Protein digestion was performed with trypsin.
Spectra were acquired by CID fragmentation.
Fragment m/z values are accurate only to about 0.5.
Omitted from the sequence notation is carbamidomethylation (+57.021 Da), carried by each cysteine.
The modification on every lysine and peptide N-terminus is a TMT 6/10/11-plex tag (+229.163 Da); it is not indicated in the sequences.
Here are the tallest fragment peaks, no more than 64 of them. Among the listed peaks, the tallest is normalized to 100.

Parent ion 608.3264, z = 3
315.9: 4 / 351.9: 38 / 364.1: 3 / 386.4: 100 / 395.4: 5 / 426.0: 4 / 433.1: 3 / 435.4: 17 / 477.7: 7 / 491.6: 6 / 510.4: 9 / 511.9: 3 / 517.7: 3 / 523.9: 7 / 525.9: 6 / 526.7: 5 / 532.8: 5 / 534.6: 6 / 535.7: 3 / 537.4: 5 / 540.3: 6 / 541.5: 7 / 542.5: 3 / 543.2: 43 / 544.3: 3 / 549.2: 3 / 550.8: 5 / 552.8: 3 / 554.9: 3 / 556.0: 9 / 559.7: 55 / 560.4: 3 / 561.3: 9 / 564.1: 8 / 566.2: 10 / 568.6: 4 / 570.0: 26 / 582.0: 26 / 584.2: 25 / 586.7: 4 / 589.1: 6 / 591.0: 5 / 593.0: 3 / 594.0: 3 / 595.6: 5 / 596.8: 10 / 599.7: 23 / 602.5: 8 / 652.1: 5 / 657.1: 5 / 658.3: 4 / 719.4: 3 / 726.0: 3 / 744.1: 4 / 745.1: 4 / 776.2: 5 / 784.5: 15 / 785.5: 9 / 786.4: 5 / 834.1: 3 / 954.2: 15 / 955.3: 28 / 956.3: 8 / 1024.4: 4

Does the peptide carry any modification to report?
Yes. On the peptide: phosphorylation on S3.

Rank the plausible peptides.
KDS[Phospho]PISPHFTR
Probability correct: 99%
Other possibilities: none

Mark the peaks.
b2++ at 351.9 | b3-H3PO4++ at 386.4 | y8++ at 477.7 | b5++ at 540.3 | y4-NH3 at 543.2 | y4-NH3 13C at 544.3 | a1 at 559.7 | y4 at 560.4 | y9++ at 561.3 | y10-H3PO4++ at 570.0 | b6++ at 584.2 | precursor-H2O+++ at 602.5 | b8-H3PO4++ at 652.1 | b10-H3PO4++ at 776.2

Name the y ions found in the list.
y4, y8 and y9.